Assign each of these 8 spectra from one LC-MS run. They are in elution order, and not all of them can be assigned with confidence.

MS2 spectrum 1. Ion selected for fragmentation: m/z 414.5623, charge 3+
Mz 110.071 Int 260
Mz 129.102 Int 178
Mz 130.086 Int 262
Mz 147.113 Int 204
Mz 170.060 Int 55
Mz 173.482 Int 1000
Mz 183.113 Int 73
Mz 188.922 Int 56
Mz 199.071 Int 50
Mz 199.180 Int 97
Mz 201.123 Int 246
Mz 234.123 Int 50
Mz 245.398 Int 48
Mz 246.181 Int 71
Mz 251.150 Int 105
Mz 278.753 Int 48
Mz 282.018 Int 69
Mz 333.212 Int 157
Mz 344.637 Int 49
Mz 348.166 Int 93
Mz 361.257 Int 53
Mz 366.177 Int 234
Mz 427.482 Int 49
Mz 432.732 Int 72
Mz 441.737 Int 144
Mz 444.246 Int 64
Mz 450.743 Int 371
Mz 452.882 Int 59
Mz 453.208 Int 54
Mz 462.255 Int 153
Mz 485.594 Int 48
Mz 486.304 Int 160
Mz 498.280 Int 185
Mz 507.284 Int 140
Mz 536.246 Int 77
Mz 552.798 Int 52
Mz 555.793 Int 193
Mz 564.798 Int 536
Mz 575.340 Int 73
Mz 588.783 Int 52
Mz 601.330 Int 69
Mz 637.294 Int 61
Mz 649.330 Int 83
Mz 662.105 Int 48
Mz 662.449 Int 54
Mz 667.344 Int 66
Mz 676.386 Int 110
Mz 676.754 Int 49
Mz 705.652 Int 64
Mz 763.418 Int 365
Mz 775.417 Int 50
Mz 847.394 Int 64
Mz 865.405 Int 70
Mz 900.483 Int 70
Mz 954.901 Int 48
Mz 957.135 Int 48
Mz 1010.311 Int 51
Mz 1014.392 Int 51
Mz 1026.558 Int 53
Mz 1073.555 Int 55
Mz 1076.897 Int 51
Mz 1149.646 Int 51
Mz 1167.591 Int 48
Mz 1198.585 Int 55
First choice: LDLHSTIESVK (prob. 99%)
Modified residues: none
Precursor error: -1.0 ppm
Cleavages seen: 10 of 10
Protein match: CAP-Gly domain-containing protein (CHLRE_15g636300v5, A0A2K3CWG9)
Precursor neutral mass: 1240.665 Da
Order taken from the database: none
Annotation: 147.113 [y1] | 246.181 [y2] | 333.212 [y3] | 462.255 [y4] | 575.340 [y5] | 676.386 [y6] | 763.418 [y7] | 900.483 [y8] | 450.743 [y8++] | 507.284 [y9++] | 564.798 [y10++] | 667.344 [b6] | 129.102 [y1-H2O] | 130.086 [y1-NH3] | 444.246 [y4-H2O] | 441.737 [y8-H2O++] | 498.280 [y9-H2O++] | 555.793 [y10-H2O++] | 649.330 [b6-H2O] | 201.123 [a2] | 251.150 [int LH] | 366.177 [int DLH] | 453.208 [int DLHS] | 110.071 [immonium H]

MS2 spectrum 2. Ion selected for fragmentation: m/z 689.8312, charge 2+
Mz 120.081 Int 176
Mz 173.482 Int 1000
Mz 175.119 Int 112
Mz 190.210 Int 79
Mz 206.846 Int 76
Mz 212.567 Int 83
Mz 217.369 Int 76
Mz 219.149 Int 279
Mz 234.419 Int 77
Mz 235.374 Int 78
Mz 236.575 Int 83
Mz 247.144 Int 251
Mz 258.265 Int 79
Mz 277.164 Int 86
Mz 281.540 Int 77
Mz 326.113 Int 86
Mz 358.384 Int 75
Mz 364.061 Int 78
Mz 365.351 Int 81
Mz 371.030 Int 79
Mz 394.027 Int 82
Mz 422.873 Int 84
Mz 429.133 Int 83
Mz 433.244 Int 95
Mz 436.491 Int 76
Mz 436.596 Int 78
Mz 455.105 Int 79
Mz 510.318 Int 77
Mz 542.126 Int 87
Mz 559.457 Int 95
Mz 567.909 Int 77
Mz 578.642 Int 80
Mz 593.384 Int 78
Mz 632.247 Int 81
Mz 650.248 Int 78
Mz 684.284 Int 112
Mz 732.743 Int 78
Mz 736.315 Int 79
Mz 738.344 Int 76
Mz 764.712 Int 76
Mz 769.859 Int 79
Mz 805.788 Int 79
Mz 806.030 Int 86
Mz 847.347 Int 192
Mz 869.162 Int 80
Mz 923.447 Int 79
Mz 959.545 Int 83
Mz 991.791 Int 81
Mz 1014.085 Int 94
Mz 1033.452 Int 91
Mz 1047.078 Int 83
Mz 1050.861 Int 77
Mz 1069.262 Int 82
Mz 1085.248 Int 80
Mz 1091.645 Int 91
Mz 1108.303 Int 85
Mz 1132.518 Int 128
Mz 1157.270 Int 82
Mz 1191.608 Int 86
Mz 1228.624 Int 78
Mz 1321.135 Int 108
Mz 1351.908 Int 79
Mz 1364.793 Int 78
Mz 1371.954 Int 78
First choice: VFVSVYSDDYGK (prob. 90%)
Modified residues: none
Precursor error: +1.9 ppm
Cleavages seen: 5 of 11
Protein match: Ribosome-binding factor A (CHLRE_02g145000v5, A0A2K3E3V8)
Precursor neutral mass: 1377.648 Da
Order taken from the database: V1-F2, S7-K12
Annotation: 684.284 [y6] | 847.347 [y7] | 1033.452 [y9] | 1132.518 [y10] | 247.144 [b2] | 433.244 [b4] | 219.149 [a2] | 120.081 [immonium F]

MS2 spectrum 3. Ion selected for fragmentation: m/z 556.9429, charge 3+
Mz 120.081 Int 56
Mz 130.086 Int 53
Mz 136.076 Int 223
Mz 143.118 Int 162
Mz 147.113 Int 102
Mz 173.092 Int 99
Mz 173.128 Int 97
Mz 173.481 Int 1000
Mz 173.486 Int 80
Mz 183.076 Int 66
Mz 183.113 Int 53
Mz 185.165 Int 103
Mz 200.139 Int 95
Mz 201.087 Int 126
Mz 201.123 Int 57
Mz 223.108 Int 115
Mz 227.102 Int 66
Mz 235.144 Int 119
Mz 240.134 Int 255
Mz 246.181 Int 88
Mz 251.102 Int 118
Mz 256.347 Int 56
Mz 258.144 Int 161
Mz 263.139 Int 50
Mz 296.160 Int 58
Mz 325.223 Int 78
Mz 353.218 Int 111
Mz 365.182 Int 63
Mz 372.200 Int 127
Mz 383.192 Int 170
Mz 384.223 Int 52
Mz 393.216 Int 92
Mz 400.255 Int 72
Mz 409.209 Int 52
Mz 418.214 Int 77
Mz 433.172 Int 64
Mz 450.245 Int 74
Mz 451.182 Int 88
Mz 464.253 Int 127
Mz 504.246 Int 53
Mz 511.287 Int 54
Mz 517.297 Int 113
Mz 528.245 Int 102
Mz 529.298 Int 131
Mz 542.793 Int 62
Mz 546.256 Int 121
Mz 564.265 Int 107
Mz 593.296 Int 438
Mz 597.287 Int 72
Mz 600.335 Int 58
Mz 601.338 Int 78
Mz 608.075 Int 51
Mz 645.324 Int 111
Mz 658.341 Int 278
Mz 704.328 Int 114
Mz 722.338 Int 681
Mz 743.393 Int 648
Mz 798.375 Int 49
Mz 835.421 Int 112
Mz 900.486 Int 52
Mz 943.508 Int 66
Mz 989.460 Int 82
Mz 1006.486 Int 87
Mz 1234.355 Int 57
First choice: EALSYVGNIEEAM[Oxidation]VK (prob. 99%)
Modified residues: oxidation on M13
Precursor error: -0.5 ppm
Cleavages seen: 10 of 14
Protein match: peptidylprolyl isomerase (CHLRE_03g189800v5, A8IRU6)
Precursor neutral mass: 1667.807 Da
Order taken from the database: E1-A2, L3-Y5, G7-N8
Annotation: 147.113 [y1] | 246.181 [y2] | 393.216 [y3] | 464.253 [y4] | 593.296 [y5] | 722.338 [y6] | 835.421 [y7] | 418.214 [y7++] | 1006.486 [y9] | 201.087 [b2] | 564.265 [b5] | 130.086 [y1-NH3] | 400.255 [y4-CH4SO] | 529.298 [y5-CH4SO] | 658.341 [y6-CH4SO] | 704.328 [y6-H2O] | 409.209 [y7-H2O++] | 989.460 [y9-NH3] | 183.076 [b2-H2O] | 296.160 [b3-H2O] | 383.192 [b4-H2O] | 546.256 [b5-H2O] | 645.324 [b6-H2O] | 173.092 [a2] | 384.223 [int VGNI] | 136.076 [immonium Y]

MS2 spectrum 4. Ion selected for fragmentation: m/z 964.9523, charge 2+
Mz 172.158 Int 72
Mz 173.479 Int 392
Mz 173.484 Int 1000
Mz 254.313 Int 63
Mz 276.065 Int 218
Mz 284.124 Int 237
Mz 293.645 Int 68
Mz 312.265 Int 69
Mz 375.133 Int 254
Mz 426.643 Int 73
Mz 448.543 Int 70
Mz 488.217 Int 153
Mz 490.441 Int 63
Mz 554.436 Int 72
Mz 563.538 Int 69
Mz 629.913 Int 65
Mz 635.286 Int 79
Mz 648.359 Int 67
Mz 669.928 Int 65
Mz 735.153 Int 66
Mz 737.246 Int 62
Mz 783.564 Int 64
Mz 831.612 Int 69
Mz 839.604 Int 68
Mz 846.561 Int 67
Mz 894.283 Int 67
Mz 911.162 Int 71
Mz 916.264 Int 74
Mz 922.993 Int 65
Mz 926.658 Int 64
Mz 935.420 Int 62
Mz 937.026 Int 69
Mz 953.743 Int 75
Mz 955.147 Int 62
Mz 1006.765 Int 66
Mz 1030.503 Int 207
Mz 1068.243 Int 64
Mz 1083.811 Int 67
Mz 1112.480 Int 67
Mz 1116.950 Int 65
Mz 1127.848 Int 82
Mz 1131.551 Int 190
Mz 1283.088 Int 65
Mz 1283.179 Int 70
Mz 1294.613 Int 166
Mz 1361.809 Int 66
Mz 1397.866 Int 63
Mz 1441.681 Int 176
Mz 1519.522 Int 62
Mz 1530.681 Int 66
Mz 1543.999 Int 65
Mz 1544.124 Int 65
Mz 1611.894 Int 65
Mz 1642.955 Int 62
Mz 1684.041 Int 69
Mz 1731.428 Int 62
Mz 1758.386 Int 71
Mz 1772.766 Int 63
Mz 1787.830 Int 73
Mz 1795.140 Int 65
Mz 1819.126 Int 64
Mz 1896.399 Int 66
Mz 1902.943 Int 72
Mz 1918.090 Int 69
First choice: DC[Carbamidomethyl]VLFYTPDTEELAQK (prob. 90%)
Modified residues: carbamidomethylation on C2
Precursor error: +1.4 ppm
Cleavages seen: 6 of 15
Protein match: ribose-phosphate diphosphokinase (CHLRE_09g394550v5, A0A2K3DD97)
Precursor neutral mass: 1927.890 Da
Order taken from the database: D1-C2, P8-K16
Annotation: 1030.503 [y9] | 1131.551 [y10] | 1294.613 [y11] | 1441.681 [y12] | 276.065 [b2] | 375.133 [b3] | 488.217 [b4] | 635.286 [b5]

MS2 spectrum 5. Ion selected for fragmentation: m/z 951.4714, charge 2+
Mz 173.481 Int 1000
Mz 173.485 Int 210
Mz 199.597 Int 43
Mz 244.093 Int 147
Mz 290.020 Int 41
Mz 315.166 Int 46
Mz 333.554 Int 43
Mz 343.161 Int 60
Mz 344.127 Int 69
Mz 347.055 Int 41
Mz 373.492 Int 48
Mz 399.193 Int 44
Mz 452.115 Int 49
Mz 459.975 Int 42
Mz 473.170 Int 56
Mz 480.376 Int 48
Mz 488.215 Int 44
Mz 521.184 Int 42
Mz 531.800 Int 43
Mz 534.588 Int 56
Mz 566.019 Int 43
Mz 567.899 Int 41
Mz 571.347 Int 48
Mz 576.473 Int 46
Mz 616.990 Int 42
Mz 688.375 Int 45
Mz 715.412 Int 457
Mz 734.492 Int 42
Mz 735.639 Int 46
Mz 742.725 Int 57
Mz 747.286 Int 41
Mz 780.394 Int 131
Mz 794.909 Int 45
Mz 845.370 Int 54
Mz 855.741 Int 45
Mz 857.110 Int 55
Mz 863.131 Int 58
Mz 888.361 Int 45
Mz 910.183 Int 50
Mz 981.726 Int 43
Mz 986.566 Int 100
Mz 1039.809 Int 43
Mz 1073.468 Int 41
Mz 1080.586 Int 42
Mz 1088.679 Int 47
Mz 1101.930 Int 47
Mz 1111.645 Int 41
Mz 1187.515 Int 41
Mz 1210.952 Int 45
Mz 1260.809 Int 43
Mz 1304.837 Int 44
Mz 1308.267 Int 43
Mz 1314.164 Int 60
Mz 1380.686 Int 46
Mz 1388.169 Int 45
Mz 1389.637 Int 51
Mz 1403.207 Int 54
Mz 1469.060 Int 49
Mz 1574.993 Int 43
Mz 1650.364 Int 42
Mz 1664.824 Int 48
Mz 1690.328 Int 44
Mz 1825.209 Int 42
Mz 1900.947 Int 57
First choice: GGEVPMDETSLAPPFLNK (prob. 60%)
Precursor neutral mass: 1900.928 Da
Annotation: 715.412 [y6] | 986.566 [y9] | 780.394 [y14++] | 244.093 [b3] | 343.161 [b4] | 1187.515 [b12] | 315.166 [a4]

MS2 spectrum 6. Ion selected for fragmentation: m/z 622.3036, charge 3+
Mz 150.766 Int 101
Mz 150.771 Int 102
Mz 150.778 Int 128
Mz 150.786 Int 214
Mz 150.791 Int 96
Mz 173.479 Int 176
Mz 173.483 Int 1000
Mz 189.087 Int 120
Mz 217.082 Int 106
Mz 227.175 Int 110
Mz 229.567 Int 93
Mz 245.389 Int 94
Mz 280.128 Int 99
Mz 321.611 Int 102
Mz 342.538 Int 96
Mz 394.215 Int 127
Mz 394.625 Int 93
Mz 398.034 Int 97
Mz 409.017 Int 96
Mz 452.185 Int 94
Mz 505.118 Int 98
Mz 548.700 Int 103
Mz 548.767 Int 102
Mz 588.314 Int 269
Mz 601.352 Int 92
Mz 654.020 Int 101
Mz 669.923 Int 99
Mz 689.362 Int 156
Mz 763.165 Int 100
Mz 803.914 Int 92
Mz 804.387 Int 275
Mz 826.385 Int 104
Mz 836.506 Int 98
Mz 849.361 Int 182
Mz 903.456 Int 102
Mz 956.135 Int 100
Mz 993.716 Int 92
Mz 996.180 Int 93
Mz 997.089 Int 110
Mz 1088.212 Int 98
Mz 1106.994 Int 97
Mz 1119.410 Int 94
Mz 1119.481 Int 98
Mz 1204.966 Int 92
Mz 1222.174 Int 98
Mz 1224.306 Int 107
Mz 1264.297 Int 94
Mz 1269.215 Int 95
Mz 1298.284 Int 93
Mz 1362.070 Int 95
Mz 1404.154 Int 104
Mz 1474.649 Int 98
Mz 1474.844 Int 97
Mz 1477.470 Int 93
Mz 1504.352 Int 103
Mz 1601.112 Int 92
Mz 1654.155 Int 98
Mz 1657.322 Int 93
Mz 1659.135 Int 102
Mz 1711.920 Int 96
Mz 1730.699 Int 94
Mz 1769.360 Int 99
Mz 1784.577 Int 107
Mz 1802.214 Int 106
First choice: SEFQEIDLVDTPTWGK (prob. 90%)
Modified residues: none
Precursor error: -0.0 ppm
Cleavages seen: 6 of 15
Precursor neutral mass: 1863.889 Da
Order taken from the database: S1-E2, F3-D7, P12-K16
Annotation: 588.314 [y5] | 689.362 [y6] | 804.387 [y7] | 903.456 [y8] | 217.082 [b2] | 849.361 [b7] | 189.087 [a2]

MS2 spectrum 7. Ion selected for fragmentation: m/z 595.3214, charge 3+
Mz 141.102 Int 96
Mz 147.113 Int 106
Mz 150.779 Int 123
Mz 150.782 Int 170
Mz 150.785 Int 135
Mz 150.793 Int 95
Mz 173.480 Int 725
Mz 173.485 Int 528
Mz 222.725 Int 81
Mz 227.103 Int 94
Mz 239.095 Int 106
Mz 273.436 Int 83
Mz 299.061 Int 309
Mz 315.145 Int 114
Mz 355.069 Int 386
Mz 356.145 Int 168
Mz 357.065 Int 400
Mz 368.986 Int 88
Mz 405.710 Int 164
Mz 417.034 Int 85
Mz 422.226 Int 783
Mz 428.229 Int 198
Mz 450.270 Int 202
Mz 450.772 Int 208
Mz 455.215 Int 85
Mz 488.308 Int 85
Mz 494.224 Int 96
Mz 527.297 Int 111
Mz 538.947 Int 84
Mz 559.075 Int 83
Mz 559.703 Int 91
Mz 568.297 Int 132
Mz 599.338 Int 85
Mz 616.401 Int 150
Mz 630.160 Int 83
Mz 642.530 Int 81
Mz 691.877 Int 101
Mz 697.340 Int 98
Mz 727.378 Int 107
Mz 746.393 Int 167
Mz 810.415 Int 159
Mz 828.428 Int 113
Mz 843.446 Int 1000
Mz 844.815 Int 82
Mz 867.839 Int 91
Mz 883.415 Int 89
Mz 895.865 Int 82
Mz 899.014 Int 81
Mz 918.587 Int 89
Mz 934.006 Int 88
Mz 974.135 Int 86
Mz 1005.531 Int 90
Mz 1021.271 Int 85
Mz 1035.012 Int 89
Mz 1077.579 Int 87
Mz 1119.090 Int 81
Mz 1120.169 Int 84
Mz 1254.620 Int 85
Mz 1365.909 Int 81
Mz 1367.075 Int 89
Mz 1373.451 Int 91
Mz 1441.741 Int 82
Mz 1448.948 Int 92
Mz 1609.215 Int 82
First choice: IWQVAETLPEEVLEK (prob. 99%)
Modified residues: none
Precursor error: +1.1 ppm
Cleavages seen: 8 of 14
Protein match: NAD(P)H dehydrogenase (quinone) (CHLRE_10g456100v5, Q19VH5)
Precursor neutral mass: 1782.942 Da
Order taken from the database: I1-Q3, A5-E6, V12-E14
Annotation: 147.113 [y1] | 488.308 [y4] | 746.393 [y6] | 843.446 [y7] | 422.226 [y7++] | 428.229 [b3] | 527.297 [b4] | 727.378 [b6] | 828.428 [b7] | 599.338 [y5-H2O] | 810.415 [b7-H2O] | 356.145 [int PEE] | 455.215 [int PEEV] | 568.297 [int PEEVL] | 697.340 [int PEEVLE]

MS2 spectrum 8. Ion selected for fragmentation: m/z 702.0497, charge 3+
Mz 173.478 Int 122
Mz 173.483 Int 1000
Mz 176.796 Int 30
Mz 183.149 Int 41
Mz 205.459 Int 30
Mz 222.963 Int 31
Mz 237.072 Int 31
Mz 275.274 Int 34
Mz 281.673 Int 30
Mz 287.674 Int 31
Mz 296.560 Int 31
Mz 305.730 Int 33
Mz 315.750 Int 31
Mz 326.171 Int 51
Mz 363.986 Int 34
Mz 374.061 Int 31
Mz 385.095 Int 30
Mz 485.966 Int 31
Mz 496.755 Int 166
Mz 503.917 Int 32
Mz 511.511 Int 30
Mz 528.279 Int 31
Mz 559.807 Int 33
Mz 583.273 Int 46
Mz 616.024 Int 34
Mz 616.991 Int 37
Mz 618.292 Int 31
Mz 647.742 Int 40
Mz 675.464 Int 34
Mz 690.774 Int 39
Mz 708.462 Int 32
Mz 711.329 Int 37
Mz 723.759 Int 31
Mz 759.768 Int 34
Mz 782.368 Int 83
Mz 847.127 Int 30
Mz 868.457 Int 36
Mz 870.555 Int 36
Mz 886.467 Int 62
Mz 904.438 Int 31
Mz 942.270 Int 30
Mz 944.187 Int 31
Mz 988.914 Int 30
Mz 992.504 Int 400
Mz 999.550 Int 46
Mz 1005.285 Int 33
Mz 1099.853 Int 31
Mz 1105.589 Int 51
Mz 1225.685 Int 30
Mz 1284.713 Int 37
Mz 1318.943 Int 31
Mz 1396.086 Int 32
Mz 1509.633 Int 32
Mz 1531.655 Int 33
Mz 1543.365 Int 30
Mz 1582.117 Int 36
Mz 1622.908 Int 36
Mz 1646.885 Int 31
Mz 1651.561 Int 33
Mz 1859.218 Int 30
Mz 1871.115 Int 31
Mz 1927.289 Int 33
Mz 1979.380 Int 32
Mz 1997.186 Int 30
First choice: ETLIAGGPFILPLAQEYGSK (prob. 90%)
Modified residues: none
Precursor error: +1.0 ppm
Cleavages seen: 6 of 19
Protein match: 1-deoxy-D-xylulose-5-phosphate reductoisomerase (CHLRE_12g546050v5, A0A2K3D6J2)
Precursor neutral mass: 2103.127 Da
Order taken from the database: E1-F9, P12-L13, E16-K20
Annotation: 583.273 [y5] | 711.329 [y6] | 782.368 [y7] | 992.504 [y9] | 496.755 [y9++] | 1105.589 [y10] | 886.467 [b9] | 999.550 [b10] | 326.171 [b3-H2O] | 868.457 [b9-H2O]

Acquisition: Organism(s): Chlamydomonas reinhardtii. Enzyme used for proteolysis: trypsin. Acquired on Orbitrap Fusion with HCD.